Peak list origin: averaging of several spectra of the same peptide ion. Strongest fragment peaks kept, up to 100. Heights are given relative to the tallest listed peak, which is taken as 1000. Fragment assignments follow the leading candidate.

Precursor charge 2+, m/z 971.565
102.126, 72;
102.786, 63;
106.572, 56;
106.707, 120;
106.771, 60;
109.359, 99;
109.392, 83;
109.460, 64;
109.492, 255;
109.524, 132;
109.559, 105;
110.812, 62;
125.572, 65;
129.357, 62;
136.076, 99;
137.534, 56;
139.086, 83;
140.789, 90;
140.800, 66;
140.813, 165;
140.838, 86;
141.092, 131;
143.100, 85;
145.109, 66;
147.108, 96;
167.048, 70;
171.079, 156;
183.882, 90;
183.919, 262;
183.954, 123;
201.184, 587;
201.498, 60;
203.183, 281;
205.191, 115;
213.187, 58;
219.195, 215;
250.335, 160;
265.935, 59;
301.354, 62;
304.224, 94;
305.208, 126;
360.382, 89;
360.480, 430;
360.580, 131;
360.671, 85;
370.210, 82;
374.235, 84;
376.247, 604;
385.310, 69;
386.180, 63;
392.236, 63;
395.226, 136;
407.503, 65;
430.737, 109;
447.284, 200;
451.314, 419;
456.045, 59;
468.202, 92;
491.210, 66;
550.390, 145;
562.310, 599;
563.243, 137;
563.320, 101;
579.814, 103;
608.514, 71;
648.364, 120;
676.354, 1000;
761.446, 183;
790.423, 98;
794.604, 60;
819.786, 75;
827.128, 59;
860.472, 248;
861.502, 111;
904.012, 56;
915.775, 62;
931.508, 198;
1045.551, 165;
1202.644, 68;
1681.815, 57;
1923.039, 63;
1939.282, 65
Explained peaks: y1 +K[iTRAQ8plex] 451.31 | b1 +[iTRAQ8plex]-A 376.25 | b2 +A 447.28 | b3 +D 562.31 | b4 +N 676.35 | b6 +IA 860.47 | b7 +A 931.51 | b8 +N 1045.55 | a4 648.36 | internal NIAA 370.21 | imm Y 136.08 | tag ion 305.21 | b3 isotope 563.32
Putative peptide: [iTRAQ8plex]-AADNIAANLYAVK[iTRAQ8plex] (confidence 99%)
PTMs: an iTRAQ 8-plex tag on the N-terminus and an iTRAQ 8-plex tag on K13
Chemical formula: C73[13C]14H144N22[15N]2O25
Order not fixed by the main ion series: I5-A6, L9-V12

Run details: The sample was sourced from Arabidopsis thaliana. Fragmentation used: HCD.